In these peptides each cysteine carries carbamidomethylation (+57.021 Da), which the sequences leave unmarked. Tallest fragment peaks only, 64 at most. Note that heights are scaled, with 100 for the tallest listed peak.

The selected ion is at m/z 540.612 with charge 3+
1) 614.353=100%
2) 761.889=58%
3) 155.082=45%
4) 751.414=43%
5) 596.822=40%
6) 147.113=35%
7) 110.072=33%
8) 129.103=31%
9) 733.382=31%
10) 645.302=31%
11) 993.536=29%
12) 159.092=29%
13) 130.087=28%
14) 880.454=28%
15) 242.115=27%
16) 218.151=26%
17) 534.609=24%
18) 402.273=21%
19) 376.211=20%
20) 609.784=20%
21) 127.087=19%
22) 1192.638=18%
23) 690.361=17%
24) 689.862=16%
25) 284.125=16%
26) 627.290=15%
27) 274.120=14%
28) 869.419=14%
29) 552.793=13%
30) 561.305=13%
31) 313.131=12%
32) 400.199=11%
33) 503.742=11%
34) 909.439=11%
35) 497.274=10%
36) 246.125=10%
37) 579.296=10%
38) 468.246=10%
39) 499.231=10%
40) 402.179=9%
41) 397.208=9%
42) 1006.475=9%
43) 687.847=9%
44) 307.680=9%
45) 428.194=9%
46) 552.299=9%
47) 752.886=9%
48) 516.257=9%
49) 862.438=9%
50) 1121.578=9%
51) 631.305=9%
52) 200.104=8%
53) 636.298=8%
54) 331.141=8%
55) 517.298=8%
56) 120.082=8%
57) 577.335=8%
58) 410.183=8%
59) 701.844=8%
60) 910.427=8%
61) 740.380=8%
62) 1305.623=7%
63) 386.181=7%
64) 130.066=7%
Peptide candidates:
- PGSWAQLEHPDALAK: high, 99%
Modified residues: none; Monoisotopic mass: 1618.8104 Da; From protein: Integrin beta-1-binding protein 2 (ITGB1BP2, Q9UKP3); Protein positions: 297-311; Protein's organism: Homo sapiens; Stretches of unproven order: none
Assignments:
1) 614.353=100% <y6+>
2) 761.889=58% <y14++>
3) 155.082=45% <b2+>
4) 751.414=43% <y7+>
5) 596.822=40% <y11++>
6) 147.113=35% <y1+>
7) 110.072=33% <immonium H>
8) 129.103=31% <y1-H2O+>
9) 733.382=31% <y13++>
10) 645.302=31% <b12++>
11) 993.536=29% <y9+>
12) 159.092=29% <immonium W>
13) 130.087=28% <y1-NH3+>
14) 880.454=28% <y8+>
15) 242.115=27% <b3+>
16) 218.151=26% <y2+>
17) 534.609=24% <p-H2O+++>
18) 402.273=21% <y4+>
19) 376.211=20% <y7++>
20) 609.784=20% <b11++>
21) 127.087=19% <a2+>
22) 1192.638=18% <y11+>
23) 690.361=17% <y12++ M+1>
24) 689.862=16% <y12++>
25) 284.125=16% <int PDA>
26) 627.290=15% <b6+>
27) 274.120=14% <int SW>
28) 869.419=14% <b8+>
29) 552.793=13% <y10-NH3++>
30) 561.305=13% <y10++>
31) 313.131=12% <int GSW-H2O>
32) 400.199=11% <a4+>
33) 503.742=11% <b9++>
34) 909.439=11% <?>
35) 497.274=10% <y9++>
36) 246.125=10% <int SW-CO>
37) 579.296=10% <?>
38) 468.246=10% <int PDALA>
39) 499.231=10% <b5+>
40) 402.179=9% <int GSWA>
41) 397.208=9% <int PDAL>
42) 1006.475=9% <b9+>
43) 687.847=9% <?>
44) 307.680=9% <y6++>
45) 428.194=9% <b4+>
46) 552.299=9% <y10-H2O++>
47) 752.886=9% <y14-H2O++>
48) 516.257=9% <?>
49) 862.438=9% <y8-H2O+>
50) 1121.578=9% <?>
51) 631.305=9% <?>
52) 200.104=8% <int AQ>
53) 636.298=8% <b12-H2O++>
54) 331.141=8% <int GSW>
55) 517.298=8% <y5+>
56) 120.082=8% <?>
57) 577.335=8% <?>
58) 410.183=8% <b4-H2O+>
59) 701.844=8% <b13++>
60) 910.427=8% <?>
61) 740.380=8% <b7+>
62) 1305.623=7% <?>
63) 386.181=7% <int WAQ>
64) 130.066=7% <?>

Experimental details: The sample was prepared from Homo sapiens. Ion dissociation was performed by HCD.